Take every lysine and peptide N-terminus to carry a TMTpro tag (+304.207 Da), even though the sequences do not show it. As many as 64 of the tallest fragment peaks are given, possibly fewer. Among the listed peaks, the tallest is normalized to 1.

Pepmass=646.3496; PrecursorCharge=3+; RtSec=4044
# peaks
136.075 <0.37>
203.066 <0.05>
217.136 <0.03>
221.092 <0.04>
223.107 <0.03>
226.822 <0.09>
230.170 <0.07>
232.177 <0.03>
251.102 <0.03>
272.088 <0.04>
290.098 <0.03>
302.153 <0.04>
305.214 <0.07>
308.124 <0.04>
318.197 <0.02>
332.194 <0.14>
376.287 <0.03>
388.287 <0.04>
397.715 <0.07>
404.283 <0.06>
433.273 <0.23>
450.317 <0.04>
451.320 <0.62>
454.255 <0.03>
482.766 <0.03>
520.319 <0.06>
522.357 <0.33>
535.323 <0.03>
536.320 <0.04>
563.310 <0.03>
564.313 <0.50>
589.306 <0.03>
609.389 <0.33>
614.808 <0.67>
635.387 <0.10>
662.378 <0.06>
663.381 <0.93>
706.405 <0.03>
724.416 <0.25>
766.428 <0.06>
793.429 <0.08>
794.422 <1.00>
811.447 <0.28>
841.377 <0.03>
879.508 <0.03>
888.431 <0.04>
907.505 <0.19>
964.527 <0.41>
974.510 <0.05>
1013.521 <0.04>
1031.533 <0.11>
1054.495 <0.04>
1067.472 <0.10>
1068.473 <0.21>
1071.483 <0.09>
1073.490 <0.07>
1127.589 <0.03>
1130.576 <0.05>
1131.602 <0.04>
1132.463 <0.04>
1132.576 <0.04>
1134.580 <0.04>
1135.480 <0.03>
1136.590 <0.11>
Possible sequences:
1) FE[-18.0106]VMLGYSDSAK (85%)
Theoretical neutral mass: 1936.0261 Da
Error: +0.4 ppm
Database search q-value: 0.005
Explained peaks: Imm-Y = 136.075; int SD = 203.066; int GY = 221.092; int YS-CO = 223.107; int YS = 251.102; int SDS-H2O = 272.088; int SDS = 290.098; int MLG = 302.153; intact tag = 305.214; int GYS = 308.124; y5-NH3^2 = 397.715; y1 = 451.320; y2 = 522.357; a2 = 535.323; b2 = 563.310; y3 = 609.389; b3 = 662.378; y4-H2O = 706.405; y4 = 724.416; b4 = 793.429; y5-NH3 = 794.422; y5 = 811.447; y6 = 974.510; y7-H2O = 1013.521; y7 = 1031.533; y8-NH3 = 1127.589

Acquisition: Digestion enzyme: trypsin. The instrument in this experiment was Orbitrap Fusion Lumos.